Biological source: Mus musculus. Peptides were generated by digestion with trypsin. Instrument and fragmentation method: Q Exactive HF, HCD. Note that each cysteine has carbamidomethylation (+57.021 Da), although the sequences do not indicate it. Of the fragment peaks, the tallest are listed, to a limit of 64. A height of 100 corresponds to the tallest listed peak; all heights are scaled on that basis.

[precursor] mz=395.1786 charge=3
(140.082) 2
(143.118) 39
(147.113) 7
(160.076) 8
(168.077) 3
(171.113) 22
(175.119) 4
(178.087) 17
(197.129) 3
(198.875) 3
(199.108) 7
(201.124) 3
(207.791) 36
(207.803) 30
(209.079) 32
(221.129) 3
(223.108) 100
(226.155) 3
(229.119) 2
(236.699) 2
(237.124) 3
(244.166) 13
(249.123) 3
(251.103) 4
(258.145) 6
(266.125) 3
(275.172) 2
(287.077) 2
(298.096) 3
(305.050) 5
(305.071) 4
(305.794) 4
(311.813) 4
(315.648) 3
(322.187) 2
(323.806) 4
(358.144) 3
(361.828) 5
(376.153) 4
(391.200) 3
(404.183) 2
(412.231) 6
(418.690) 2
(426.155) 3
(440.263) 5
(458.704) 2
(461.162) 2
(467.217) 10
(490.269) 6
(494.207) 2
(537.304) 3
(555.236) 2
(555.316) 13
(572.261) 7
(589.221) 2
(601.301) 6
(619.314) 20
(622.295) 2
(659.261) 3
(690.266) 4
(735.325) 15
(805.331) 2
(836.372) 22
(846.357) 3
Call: SYPTYCHQK (prob. 99%)
Elemental formula: C52H74N14O16S | Monoisotopic mass: 1182.5128 Da | Matched intensity: 37% | Backbone bonds with an ion: 7 of 8 | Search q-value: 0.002 | Protein: Complement factor I (Cfi, Q61129)
Marked peaks: 147.113 [y1], 223.108 [a2], 251.103 [b2], 258.145 [y2-NH3], 275.172 [y2], 311.813 [y7 3+], 412.231 [y3], 418.690 [y6 2+], 426.155 [CHQ internal], 458.704 [y7-NH3 2+], 461.162 [YCH internal], 467.217 [y7 2+], 555.236 [y4-NH3], 572.261 [y4], 589.221 [YCHQ internal], 659.261 [PTYCH internal], 735.325 [y5], 836.372 [y6]